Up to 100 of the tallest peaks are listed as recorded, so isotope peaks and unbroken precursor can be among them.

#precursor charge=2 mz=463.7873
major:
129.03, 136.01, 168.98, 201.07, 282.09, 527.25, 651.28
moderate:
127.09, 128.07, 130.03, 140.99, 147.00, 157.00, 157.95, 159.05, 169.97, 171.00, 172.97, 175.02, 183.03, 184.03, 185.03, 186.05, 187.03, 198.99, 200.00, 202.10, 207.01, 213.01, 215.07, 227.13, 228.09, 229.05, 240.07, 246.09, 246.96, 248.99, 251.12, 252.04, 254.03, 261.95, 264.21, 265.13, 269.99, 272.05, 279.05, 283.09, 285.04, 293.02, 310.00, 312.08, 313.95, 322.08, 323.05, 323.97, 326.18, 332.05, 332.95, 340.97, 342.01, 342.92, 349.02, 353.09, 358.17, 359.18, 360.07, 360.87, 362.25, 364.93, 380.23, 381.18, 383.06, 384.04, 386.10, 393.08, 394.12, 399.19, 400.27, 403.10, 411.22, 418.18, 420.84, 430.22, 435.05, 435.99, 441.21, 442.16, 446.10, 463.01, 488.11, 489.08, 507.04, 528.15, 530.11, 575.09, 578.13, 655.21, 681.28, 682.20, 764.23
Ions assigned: no ion series assigned
Proposed peptide: none found
Neutral mass: 925.560 Da

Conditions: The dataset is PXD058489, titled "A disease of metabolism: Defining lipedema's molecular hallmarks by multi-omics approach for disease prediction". Taxon: Homo sapiens. Sample conditions: run type: fraction series; material: subcutaneous adipose tissue; fraction: gel slice 1. Protease: trypsin. The instrument in this experiment was Orbitrap Fusion Lumos. The fragment scans are low resolution (about ±0.5 m/z).